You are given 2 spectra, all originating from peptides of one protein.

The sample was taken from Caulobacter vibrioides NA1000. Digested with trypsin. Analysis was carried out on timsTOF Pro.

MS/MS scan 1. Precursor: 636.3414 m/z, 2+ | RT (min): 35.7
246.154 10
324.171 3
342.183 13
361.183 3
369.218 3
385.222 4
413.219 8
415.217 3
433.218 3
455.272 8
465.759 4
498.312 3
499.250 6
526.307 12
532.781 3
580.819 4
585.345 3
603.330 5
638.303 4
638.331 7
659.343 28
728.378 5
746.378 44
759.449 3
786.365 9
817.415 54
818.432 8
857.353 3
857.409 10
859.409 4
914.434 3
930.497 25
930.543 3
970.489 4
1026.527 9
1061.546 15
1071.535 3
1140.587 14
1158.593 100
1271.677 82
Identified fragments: 246.154 = y2 +AR; 361.183 = y3 +D; 659.343 = y7; 746.378 = y8 +S; 817.415 = y9 +A; 930.497 = y10 +L; 465.759 = y10²⁺; 1061.546 = y11 +M; 1158.593 = y12 +P; 342.183 = b3 +IPM; 455.272 = b4 +L; 526.307 = b5 +A; 1026.527 = b11; 728.378 = y8-H2O; 1140.587 = y12-H2O; 324.171 = b3-H2O; 498.312 = a5; 1271.677 = p; 413.219 = internal PMLA
ID: IPMLASGGIADAR
Reliability: high
Likely interfering peptide: AETIAFDDYVK [z=2] - 415.217 = b4; 786.365 = y6; 970.489 = y8; 1071.535 = y9

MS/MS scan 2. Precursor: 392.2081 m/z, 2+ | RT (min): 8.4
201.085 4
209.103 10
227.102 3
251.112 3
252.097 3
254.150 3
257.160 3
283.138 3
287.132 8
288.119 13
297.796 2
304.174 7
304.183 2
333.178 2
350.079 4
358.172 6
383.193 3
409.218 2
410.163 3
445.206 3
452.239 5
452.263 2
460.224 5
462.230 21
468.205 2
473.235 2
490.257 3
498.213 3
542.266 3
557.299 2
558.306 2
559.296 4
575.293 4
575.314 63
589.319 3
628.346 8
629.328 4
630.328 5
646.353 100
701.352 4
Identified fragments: 462.230 = y4; 575.314 = y5 +L; 646.353 = y6 +A; 209.103 = b2 +HA; 409.218 = b4 +LS; 287.132 = y2-NH3; 358.172 = y3-NH3; 445.206 = y4-NH3; 557.299 = y5-H2O; 628.346 = y6-H2O; 629.328 = y6-NH3; 304.174 = b3-H2O; 201.085 = internal AE; 288.119 = internal SAE
ID: HALSAER
Reliability: high

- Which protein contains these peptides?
  Nitropropane dioxygenase/trans-enoyl-CoA reductase family (CCNA_03085, A0A0H3CC85).

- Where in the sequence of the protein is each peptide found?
  HALSAER (129-135), IPMLASGGIADAR (172-184).

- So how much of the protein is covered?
  They cover 6% of the protein, 20 of its 325 residues.